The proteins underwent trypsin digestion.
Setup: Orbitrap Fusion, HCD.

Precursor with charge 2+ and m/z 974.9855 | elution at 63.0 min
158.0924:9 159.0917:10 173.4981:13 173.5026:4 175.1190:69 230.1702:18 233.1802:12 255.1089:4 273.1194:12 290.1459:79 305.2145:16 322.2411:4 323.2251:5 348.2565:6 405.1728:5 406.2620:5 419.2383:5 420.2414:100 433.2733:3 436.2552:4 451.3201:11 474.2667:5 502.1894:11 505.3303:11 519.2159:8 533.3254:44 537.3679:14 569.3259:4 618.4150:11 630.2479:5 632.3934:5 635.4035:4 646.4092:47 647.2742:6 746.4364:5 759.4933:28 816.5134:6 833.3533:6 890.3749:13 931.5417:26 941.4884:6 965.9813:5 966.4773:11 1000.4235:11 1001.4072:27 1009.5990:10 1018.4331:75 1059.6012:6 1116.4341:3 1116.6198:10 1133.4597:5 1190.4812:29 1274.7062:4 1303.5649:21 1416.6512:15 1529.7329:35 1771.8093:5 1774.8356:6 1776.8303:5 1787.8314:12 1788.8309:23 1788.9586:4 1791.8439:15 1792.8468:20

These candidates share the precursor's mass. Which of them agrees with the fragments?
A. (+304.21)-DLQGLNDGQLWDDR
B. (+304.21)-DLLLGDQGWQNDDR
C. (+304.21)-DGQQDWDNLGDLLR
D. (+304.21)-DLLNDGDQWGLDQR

Option B, (+304.21)-DLLLGDQGWQNDDR. Matched b and y ions stand at 8 for A, 21 for B, 4 for C and 8 for D.

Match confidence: 99%
Marked peaks: 158.0924 -> y1-NH3 | 159.0917 -> imm W | 175.1190 -> y1 | 273.1194 -> y2-NH3 | 290.1459 -> y2 | 305.2145 -> cleaved tag | 405.1728 -> y3 | 420.2414 -> b1 | 502.1894 -> y4-NH3 | 505.3303 -> a2 | 519.2159 -> y4 | 533.3254 -> b2 | 618.4150 -> a3 | 630.2479 -> y5-NH3 | 646.4092 -> b3 | 647.2742 -> y5 | 759.4933 -> b4 | 816.5134 -> b5 | 833.3533 -> y6 | 890.3749 -> y7 | 931.5417 -> b6 | 965.9813 -> prec-H2O++ | 966.4773 -> prec-NH3++ | 1000.4235 -> y8-H2O | 1001.4072 -> y8-NH3 | 1018.4331 -> y8 | 1059.6012 -> b7 | 1116.4341 -> y9-NH3 | 1116.6198 -> b8 | 1133.4597 -> y9 | 1190.4812 -> y10 | 1303.5649 -> y11 | 1416.6512 -> y12 | 1529.7329 -> y13